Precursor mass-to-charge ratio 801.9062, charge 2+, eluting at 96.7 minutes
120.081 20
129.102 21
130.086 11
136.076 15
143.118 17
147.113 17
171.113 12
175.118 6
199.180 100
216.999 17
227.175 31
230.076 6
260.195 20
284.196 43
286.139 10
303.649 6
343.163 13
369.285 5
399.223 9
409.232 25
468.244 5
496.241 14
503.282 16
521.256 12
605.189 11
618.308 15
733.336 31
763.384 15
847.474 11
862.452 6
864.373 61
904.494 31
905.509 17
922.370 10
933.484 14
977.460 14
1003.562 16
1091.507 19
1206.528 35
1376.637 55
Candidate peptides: {"LIGLDNLMDDNEIK": "near certain, 99%"}
Elemental formula: C68H115N17O25S | Monoisotopic mass: 1601.7971 Da | Matched intensity: 68% | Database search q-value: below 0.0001 | Protein match: PTS sugar transporter subunit IIB (rmpB, Q93DB0) | Protein positions: 72-85
What each peak is: 129.102 [y1-H2O]; 130.086 [y1-NH3]; 143.118 [IG-CO internal]; 147.113 [y1]; 171.113 [IG internal]; 199.180 [a2]; 227.175 [b2]; 230.076 [DN internal]; 260.195 [y2]; 284.196 [b3]; 286.139 [GLD internal]; 343.163 [LDN internal]; 399.223 [IGLD internal]; 503.282 [y4]; 618.308 [y5]; 733.336 [y6]; 864.373 [y7]; 977.460 [y8]; 1091.507 [y9]; 1206.528 [y10]; 1376.637 [y12]

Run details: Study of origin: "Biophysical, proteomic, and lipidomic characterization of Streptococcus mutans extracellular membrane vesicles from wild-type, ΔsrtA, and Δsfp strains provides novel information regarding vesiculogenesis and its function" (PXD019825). Taxon: Streptococcus mutans serotype C. The sample: material: cytoplasmic membrane; medium: Terleckyj defined medium; genotype: sfp deletion. Proteins were proteolysed with trypsin. What were the spectra measured on? Q Exactive HF.